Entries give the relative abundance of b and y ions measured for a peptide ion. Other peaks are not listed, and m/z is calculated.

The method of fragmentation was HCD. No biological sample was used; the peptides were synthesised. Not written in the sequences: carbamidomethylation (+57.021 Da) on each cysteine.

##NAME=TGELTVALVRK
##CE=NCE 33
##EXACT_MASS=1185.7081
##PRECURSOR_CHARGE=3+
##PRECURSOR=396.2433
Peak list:
ion at 899.604, 57 y8
ion at 786.520, 358 y7
ion at 685.472, 358 y6
ion at 586.404, 999 y5
ion at 543.338, 138 y10^2
ion at 515.366, 466 y4
ion at 514.827, 51 y9^2
ion at 502.251, 57 b5
ion at 450.305, 140 y8^2
ion at 402.282, 280 y3
ion at 401.203, 115 b4
ion at 393.763, 155 y7^2
ion at 343.240, 81 y6^2
ion at 303.214, 72 y2
ion at 293.705, 102 y5^2
ion at 288.119, 162 b3
ion at 258.187, 65 y4^2
ion at 201.645, 9 y3^2
ion at 159.076, 271 b2
ion at 147.113, 65 y1
END

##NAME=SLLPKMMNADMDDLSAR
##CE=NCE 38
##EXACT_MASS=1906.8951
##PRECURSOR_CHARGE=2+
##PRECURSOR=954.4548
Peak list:
ion at 1594.702, 248 y14
ion at 1497.649, 110 y13
ion at 1369.554, 586 y12
ion at 1238.514, 607 y11
ion at 1107.474, 452 y10
ion at 993.431, 356 y9
ion at 922.393, 308 y8
ion at 807.367, 674 y7
ion at 797.855, 116 y14^2
ion at 749.328, 108 y13^2
ion at 676.326, 133 y6
ion at 561.299, 624 y5
ion at 446.272, 999 y4
ion at 333.188, 123 y3
ion at 314.207, 31 b3
ion at 246.156, 76 y2
ion at 201.123, 800 b2
ion at 175.119, 355 y1
END

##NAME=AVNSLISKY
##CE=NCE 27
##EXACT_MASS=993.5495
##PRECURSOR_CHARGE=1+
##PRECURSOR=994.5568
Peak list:
ion at 824.451, 172 y7
ion at 813.483, 145 b8
ion at 710.408, 158 y6
ion at 685.388, 244 b7
ion at 623.376, 89 y5
ion at 598.356, 665 b6
ion at 510.292, 441 y4
ion at 485.272, 999 b5
ion at 397.208, 314 y3
ion at 372.188, 400 b4
ion at 310.176, 168 y2
ion at 285.156, 137 b3
ion at 182.081, 64 y1
ion at 171.113, 39 b2
END

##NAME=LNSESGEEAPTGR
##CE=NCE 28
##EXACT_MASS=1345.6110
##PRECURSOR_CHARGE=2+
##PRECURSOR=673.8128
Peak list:
ion at 1119.491, 567 y11
ion at 1032.459, 255 y10
ion at 1014.437, 127 b10
ion at 917.385, 117 b9
ion at 903.417, 999 y9
ion at 816.385, 580 y8
ion at 759.363, 227 y7
ion at 630.321, 372 y6
ion at 617.271, 117 y12^2
ion at 560.249, 176 y11^2
ion at 501.278, 293 y5
ion at 430.241, 779 y4
ion at 315.166, 208 b3
ion at 228.134, 496 b2
ion at 175.119, 113 y1
END